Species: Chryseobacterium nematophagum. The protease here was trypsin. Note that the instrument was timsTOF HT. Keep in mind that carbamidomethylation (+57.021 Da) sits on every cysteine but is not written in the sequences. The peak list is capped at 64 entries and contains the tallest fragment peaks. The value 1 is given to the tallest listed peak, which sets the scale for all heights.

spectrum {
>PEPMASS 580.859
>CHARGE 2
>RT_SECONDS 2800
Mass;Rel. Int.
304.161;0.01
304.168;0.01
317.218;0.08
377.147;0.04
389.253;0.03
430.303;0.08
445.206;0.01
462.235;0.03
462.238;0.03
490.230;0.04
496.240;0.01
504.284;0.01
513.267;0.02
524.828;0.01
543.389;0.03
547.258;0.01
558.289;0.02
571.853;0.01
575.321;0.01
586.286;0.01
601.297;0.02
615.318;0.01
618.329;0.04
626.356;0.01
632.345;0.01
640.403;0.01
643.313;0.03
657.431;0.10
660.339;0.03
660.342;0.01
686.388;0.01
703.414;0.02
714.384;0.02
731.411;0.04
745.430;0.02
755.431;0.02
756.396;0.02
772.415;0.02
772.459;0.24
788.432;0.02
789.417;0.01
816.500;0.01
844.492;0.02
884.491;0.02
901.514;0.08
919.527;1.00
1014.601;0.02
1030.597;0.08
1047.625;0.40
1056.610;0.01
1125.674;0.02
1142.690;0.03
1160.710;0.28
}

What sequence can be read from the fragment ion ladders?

Neutral precursor mass: 1159.703 Da, from m/z 580.859 at charge 2+.

The y series goes from the C-terminus, and its starting value is water plus a proton (19.018):
y 317.218: +298.200 = a stretch that the mass alone does not identify
y 430.303: +113.085 = L/I
y 543.389: +113.086 = L/I
y 657.431: +114.042 = N
y 772.459: +115.028 = D
y 919.527: +147.068 = F
y 1047.625: +128.098 = K
What remains between the final y ion and the whole peptide (MH+)? 113.09 = L/I

Stepping through the b ions from the N-terminus, beginning from a proton (1.007):
b 389.253: +388.246 = a stretch that the mass alone does not identify
b 504.284: +115.031 = D
b 618.329: +114.045 = N
b 731.411: +113.082 = L/I
b 844.492: +113.081 = L/I
b 901.514: +57.022 = G
b 1014.601: +113.087 = L/I
From the end of the b ladder to the whole peptide (MH+, less water): 128.10 = K

The assignment is LKFDNILGLK, and calculation gives its mass as 1159.696 Da. These steps cannot tell L from I.

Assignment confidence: 0.99
Fragment annotation: 317.22 = y3 +GLK, 430.30 = y4 +L, 543.39 = y5 +I, 657.43 = y6 +N, 772.46 = y7 +D, 919.53 = y8 +F, 1047.63 = y9 +K, 389.25 = b3 +LKF, 504.28 = b4 +D, 618.33 = b5 +N, 731.41 = b6 +I, 844.49 = b7 +L, 901.51 = b8 +G, 1014.60 = b9 +L, 640.40 = y6-NH3, 755.43 = y7-NH3, 1030.60 = y9-NH3, 601.30 = b5-NH3, 714.38 = b6-NH3, 884.49 = b8-NH3, 703.41 = a6, 816.50 = a7, 571.85 = p-H2O²⁺, 1160.71 = p, 377.15 = int FDN, 490.23 = int FDNI